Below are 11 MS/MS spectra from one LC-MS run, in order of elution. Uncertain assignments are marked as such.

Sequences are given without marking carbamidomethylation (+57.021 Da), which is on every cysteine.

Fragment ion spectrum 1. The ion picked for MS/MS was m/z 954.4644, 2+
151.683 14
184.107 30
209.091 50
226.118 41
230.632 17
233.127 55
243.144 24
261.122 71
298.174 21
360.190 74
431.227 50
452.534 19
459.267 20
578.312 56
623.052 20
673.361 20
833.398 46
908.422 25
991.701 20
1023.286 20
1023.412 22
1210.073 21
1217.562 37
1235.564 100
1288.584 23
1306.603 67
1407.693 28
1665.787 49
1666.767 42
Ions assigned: y_11+ = 1235.564, internal PYV = 360.190, internal PY = 261.122, y_12+ = 1306.603, y_5+ = 578.312, internal PY-CO = 233.127, internal PYVA = 431.227, y_15+ = 1665.787, y_15++ = 833.398, b_2-NH3+ = 226.118, y_11-H2O+ = 1217.562, y_8+ = 908.422, b_2+ = 243.144, y_12-H2O+ = 1288.584, b_6+ = 673.361
Peptide: NKPYVAPTENTN[Deamidated]STDKK
Chance of being right: 85%
Other possibilities: NKPYVAPTEN[Deamidated]TNSTDKK, probability 5%
Localization is not certain.

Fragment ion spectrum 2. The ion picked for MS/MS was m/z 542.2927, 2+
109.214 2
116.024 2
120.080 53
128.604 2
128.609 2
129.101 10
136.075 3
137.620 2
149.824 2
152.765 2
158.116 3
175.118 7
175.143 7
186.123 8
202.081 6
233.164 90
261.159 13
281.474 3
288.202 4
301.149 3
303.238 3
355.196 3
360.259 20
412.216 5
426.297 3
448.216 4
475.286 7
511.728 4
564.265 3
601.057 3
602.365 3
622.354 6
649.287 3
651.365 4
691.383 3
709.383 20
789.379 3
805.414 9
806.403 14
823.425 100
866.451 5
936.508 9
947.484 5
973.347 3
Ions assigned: y_7+ = 823.425, a_2+ = 233.164, immonium F = 120.080, y_6+ = 709.383, y_3+ = 360.259, y_7-NH3+ = 806.403, b_2+ = 261.159, y_8+ = 936.508, y_7-H2O+ = 805.414, internal GK = 186.123, y_1+ = 175.143, y_4+ = 475.286, y_5+ = 622.354, internal NS = 202.081, y_7++ = 412.216, internal FDGK = 448.216, y_2+ = 303.238, internal DGK = 301.149, y_6++ = 355.196, y_1-NH3+ = 158.116
Peptide: FINSFDGKK[Dimethyl]
Chance of being right: 70%
Other possibilities: FINSFDGK[Dimethyl]K, probability 20%
Localization is not certain.

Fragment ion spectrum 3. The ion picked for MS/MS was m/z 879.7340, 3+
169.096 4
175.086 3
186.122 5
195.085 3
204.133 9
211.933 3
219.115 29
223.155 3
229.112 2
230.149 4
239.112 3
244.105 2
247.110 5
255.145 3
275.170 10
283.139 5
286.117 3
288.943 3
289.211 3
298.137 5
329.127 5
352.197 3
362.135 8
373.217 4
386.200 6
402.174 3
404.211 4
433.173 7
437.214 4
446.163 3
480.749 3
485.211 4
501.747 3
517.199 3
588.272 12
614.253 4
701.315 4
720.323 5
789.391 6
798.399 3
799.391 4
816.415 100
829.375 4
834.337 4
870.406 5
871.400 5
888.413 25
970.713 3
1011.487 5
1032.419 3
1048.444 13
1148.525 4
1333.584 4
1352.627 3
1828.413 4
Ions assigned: a_2+ = 219.115, y_8+ = 888.413, y_9+ = 1048.444, y_5-H2O+ = 588.272, y_3+ = 275.170, y_2+ = 204.133, b_3+ = 362.135, b_4+ = 433.173, y_4-H2O+ = 386.200, internal PAN = 283.139, b_2+ = 247.110, y_2-H2O+ = 186.122, internal CPA = 329.127, y_6+ = 720.323, b_3-CH4SO+ = 298.137, y_8-H2O+ = 870.406, b_9-CH4SO+ = 1011.487, y_4+ = 404.211, internal PANW[Oxidation]E = 614.253, internal PANW[Oxidation] = 485.211, y_12+ = 1333.584, b_7+ = 834.337, internal YTH = 402.174, internal ANW[Oxidation]E = 517.199, internal NW[Oxidation]E = 446.163, internal THI = 352.197
Peptide: M[Oxidation]VDAYTHIQTKGEVCPANW[Oxidation]EAGK
Chance of being right: 70%

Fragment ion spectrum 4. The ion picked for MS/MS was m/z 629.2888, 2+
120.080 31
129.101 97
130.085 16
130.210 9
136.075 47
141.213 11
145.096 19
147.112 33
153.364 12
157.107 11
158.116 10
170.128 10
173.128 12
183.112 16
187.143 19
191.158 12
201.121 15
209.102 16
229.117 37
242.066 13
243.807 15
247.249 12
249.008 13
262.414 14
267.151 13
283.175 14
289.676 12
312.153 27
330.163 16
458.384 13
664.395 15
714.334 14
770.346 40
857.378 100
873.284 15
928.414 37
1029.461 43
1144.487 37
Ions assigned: y_7+ = 857.378, immonium Y = 136.075, y_9+ = 1029.461, y_6+ = 770.346, b_2+ = 229.117, y_8+ = 928.414, y_10+ = 1144.487, b_3-H2O+ = 312.153, b_3+ = 330.163, a_2+ = 201.121
Peptide: IDTASGSYMER[Dimethyl]
Chance of being right: 80%

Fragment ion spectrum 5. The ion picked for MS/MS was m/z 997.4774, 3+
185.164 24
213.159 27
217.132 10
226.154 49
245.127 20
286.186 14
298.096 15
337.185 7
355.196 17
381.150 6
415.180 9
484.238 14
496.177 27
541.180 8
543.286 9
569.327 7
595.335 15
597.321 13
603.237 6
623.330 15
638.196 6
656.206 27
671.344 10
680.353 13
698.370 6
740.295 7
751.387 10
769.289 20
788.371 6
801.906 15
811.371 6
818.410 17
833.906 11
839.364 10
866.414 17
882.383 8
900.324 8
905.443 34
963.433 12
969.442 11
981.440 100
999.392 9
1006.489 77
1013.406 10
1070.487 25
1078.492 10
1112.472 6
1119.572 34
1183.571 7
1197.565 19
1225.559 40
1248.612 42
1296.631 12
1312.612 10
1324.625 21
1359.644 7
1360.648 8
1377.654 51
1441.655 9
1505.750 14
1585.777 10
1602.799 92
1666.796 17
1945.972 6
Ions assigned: b_9+ = 981.440, y_13-CH4SO+ = 1602.799, y_8-CH4SO+ = 1006.489, y_11-CH4SO+ = 1377.654, y_10-CH4SO+ = 1248.612, b_11+ = 1225.559, y_9-CH4SO+ = 1119.572, y_7-CH4SO+ = 905.443, b_2+ = 213.159, y_8+ = 1070.487, a_2+ = 185.164, b_12+ = 1324.625, a_11+ = 1197.565, internal PKE = 355.196, y_13+ = 1666.796, b_8+ = 866.414, y_6-CH4SO+ = 818.410, y_13-CH4SO++ = 801.906, a_5+ = 595.335, b_5+ = 623.330, y_2-CH4SO+ = 286.186, y_12-CH4SO+ = 1505.750, internal PKEE = 484.238, internal PKEEI = 597.321, b_6+ = 680.353, a_12+ = 1296.631, b_9-H2O+ = 963.433, y_13++ = 833.906, y_7+ = 969.442, b_7+ = 751.387, y_5-CH4SO+ = 671.344, y_10+ = 1312.612, b_10+ = 1078.492, y_11+ = 1441.655, y_4-CH4SO+ = 543.286, y_9+ = 1183.571, internal PKE-H2O = 337.185, internal HGAD = 381.150, internal PKEEIT = 698.370
Peptide: VLICHGADDPFVPKEEITSFQQEM[Oxidation]R[Dimethyl]
Chance of being right: 80%

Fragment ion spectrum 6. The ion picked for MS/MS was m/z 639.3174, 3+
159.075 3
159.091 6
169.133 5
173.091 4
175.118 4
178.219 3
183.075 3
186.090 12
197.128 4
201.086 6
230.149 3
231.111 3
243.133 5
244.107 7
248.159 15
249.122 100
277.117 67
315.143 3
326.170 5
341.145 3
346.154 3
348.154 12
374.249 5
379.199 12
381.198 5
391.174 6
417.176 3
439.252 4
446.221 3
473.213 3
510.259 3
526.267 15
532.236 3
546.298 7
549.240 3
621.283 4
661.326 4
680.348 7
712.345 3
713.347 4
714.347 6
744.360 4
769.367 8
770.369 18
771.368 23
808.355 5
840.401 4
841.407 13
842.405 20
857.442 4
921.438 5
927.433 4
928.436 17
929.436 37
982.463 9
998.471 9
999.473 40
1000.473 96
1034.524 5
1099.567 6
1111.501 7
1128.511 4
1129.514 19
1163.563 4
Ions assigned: y_12++ = 680.348, y_5+ = 546.298, y_10-CH4SO+ = 1099.567, b_2+ = 201.086, y_8+ = 921.438, y_9+ = 1034.524, y_7+ = 808.355, y_3+ = 374.249, a_2+ = 173.091, y_10+ = 1163.563, y_7-CH4SO+ = 744.360, y_8-CH4SO+ = 857.442, y_6+ = 661.326, y_1+ = 175.118, b_2-H2O+ = 183.075
Peptide: EALENPVELLM[Oxidation]N[Deamidated]GDAKR
Chance of being right: 90%

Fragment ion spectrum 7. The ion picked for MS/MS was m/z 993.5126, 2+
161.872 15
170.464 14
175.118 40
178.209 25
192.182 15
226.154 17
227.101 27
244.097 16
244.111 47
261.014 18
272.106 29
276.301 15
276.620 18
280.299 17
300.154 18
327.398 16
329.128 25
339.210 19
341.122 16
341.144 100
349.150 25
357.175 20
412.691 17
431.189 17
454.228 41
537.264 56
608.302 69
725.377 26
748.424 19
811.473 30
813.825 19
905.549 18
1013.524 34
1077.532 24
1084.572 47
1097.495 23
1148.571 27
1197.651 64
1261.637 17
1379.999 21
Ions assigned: b_3+ = 341.144, b_6-H2O+ = 608.302, y_12-CH4SO+ = 1197.651, b_5-H2O+ = 537.264, y_11-CH4SO+ = 1084.572, b_4+ = 454.228, y_1+ = 175.118, y_8-CH4SO+ = 811.473, b_2+ = 227.101, y_11+ = 1148.571, b_7+ = 725.377, y_10+ = 1077.532, y_12+ = 1261.637
Peptide: [Delta:H(2)C(2)]-EANITAVIASDQAVIAM[Oxidation]AR
Chance of being right: 40%

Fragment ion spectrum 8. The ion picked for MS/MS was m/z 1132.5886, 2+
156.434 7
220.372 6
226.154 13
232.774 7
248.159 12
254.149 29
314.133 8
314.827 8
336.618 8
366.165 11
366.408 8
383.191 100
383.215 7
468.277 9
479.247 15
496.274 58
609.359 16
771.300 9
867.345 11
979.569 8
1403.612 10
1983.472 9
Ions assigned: b_3+ = 383.191, b_4+ = 496.274, b_2+ = 254.149, b_5+ = 609.359, b_4-NH3+ = 479.247, a_2+ = 226.154, y_2+ = 248.159, b_3-NH3+ = 366.165, a_4+ = 468.277
Peptide: [Delta:H(2)C(2)]-INELLANNEVFAFETTLATK
Chance of being right: 40%

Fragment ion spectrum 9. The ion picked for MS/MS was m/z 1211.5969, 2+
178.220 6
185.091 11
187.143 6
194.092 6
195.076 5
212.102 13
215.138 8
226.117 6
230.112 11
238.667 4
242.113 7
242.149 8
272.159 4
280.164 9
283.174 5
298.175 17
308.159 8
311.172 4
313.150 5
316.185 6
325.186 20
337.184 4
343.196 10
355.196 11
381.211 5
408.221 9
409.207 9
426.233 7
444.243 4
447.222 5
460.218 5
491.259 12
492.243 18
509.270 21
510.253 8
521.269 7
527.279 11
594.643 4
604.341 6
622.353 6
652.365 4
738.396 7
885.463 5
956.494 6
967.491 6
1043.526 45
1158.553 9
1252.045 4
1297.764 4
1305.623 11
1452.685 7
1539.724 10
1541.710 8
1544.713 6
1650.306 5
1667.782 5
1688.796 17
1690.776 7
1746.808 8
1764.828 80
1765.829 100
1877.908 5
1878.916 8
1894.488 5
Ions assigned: y_16+ 13C = 1765.829, y_16+ = 1764.828, y_9+ = 1043.526, b_3-H2O+ = 325.186, internal TIT-H2O = 298.175, b_2-H2O+ = 212.102, y_11+ = 1305.623, b_2+ = 230.112, b_5-H2O+ = 527.279, b_3+ = 343.196, y_13+ = 1539.724, y_10+ = 1158.553, y_16-H2O+ = 1746.808, y_17+ 13C = 1878.916, y_12+ = 1452.685, y_6+ = 738.396, b_4-H2O+ = 426.233, internal TIT = 316.185, y_8+ = 956.494, internal PGA = 226.117, y_7+ = 885.463, internal PGASF = 460.218, y_15+ = 1667.782, y_17+ = 1877.908, internal PGAS = 313.150, b_4+ = 444.243
Peptide: QTITTLPGASFFDSAFSFGMIR[Dimethyl]
Chance of being right: 80%

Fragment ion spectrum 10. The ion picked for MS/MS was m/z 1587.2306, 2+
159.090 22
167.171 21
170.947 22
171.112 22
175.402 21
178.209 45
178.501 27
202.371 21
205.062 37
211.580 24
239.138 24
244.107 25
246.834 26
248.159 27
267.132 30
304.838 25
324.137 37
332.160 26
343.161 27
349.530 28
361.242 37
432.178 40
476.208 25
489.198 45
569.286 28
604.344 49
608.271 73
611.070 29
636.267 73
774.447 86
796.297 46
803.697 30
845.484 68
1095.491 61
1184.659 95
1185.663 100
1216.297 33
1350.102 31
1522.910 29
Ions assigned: y_11+ 13C = 1185.663, y_11+ = 1184.659, y_7+ = 774.447, a_5+ = 608.271, b_5+ = 636.267, y_8+ = 845.484, y_5+ = 604.344, b_6+ = 796.297, b_4+ = 489.198, b_3+ = 432.178, internal M[Oxidation]G = 205.062, y_3+ = 361.242, b_2-H2O+ = 267.132, y_2+ = 248.159, internal NDI = 343.161, internal GW = 244.107, internal GL = 171.112, immonium W = 159.090
Peptide: [Acetyl]-LEM[Oxidation]GFCLYGNDINDTTSPLEAGLGWITK
Chance of being right: 40%

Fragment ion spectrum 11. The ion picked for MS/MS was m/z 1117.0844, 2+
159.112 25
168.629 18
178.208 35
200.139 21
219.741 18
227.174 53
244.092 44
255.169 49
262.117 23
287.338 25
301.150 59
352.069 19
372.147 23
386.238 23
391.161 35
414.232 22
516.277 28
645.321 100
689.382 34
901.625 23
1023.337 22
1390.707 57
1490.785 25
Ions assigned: b_5+ = 645.321, y_13+ = 1390.707, a_2+ = 227.174, b_2+ = 255.169, internal NE = 244.092, internal FNE = 391.161, y_6+ = 689.382, b_4+ = 516.277, internal FN = 262.117
Peptide: [Acetyl]-VLFNEVVPEAAGYINDVLTK
Chance of being right: 40%

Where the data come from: The origin of the sample is Flavobacterium johnsoniae UW101. Experimental condition: strain: UW101; material: soluble fraction; extract: SDS-PAGE gel bands, trypsin digest. Proteolytic enzyme: trypsin. Data were collected on Orbitrap Fusion Lumos.